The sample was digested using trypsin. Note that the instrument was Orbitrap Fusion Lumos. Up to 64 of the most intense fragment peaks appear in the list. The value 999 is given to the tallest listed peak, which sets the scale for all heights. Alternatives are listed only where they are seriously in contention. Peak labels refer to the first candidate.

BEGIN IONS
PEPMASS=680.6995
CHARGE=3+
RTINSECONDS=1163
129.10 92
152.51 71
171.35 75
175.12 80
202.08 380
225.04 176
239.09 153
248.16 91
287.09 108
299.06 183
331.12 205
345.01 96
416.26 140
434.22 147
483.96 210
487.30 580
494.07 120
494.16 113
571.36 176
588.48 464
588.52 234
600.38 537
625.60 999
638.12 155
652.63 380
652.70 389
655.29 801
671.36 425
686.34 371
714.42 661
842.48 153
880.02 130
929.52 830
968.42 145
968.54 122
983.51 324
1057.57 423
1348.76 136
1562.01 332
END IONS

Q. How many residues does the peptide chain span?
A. Residue count: 18.

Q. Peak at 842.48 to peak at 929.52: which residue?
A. With a residue mass of 87.03, serine (S) matches the gap of 87.04.

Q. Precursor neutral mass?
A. 2039.077 Da, calculated as (m/z − 1.00728) × 3.

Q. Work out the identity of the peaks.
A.
175.12: y1 +R
416.26: y3 +LQ
487.30: y4 +A
600.38: y5 +I
714.42: y6 +N
842.48: y7 +Q
929.52: y8 +S
1057.57: y9 +Q
202.08: b2 +SN
331.12: b3 +E
686.34: b6 +VKQ
983.51: b9 +PTV

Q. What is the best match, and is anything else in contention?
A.
1. SNEVKQPTVQSQNIALQR, probability 0.99

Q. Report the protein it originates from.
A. Uncharacterized protein (SS50377_17847, V6LP81), residues 139 to 156.

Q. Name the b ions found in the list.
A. b2, b3, b6 and b9.

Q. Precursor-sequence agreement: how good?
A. Against the calculated m/z of 680.6993, the error is +0.3 ppm.